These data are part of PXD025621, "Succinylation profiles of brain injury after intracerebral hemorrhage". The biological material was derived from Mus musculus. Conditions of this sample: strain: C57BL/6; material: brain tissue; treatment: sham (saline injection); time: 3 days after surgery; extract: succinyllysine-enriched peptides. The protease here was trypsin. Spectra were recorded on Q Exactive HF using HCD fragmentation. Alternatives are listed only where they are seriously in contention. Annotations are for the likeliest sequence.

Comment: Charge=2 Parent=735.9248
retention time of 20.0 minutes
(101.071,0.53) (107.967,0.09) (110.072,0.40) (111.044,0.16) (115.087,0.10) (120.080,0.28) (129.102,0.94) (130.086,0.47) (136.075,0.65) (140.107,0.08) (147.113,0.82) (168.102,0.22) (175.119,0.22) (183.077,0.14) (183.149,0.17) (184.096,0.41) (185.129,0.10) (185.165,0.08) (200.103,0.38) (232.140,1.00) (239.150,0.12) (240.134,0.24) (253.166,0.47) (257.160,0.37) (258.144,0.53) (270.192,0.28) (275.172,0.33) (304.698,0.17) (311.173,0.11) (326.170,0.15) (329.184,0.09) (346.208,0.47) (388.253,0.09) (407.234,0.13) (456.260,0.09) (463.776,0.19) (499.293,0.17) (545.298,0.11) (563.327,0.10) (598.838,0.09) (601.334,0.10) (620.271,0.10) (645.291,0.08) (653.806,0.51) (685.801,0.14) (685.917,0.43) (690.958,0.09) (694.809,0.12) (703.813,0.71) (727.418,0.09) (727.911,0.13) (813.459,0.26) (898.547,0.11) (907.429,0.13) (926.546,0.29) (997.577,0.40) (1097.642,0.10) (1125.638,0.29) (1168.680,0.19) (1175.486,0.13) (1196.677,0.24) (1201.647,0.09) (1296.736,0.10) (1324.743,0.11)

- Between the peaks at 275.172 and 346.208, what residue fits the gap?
  The peaks are 71.036 apart, matching alanine (A) with residue mass 71.037.

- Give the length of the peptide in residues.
  The peptide has 12 residues.

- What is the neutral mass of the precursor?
  1469.835 Da, calculated as (m/z − 1.00728) × 2.

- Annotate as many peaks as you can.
  - 147.113: y1+ +K
- 275.172: y2+ +Q
- 346.208: y3+ +A
- 545.298: y5+ +AQ
- 1201.647: y10+
- 601.334: y10++
- 270.192: b2+ +LR
- 813.459: b6+
- 407.234: b6++
- 926.546: b7+ +L
- 463.776: b7++
- 997.577: b8+ +A
- 499.293: b8++
- 1125.638: b9+ +Q
- 563.327: b9++
- 1196.677: b10+ +A
- 598.838: b10++
- 1324.743: b11+ +Q
- 129.102: y1-H2O+
- 130.086: y1-NH3+
- 257.160: y2-H2O+
- 258.144: y2-NH3+
- 329.184: y3-NH3+
- 456.260: y4-H2O+
- 253.166: b2-NH3+
- 898.547: a7+
- 1097.642: a9+
- 1168.680: a10+
- 1296.736: a11+
- 727.418: p-NH3++
- 101.071: Imm-Q
- 120.080: Imm-F

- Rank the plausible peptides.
    LRPK[Succinyl]FALAQAQK | 99%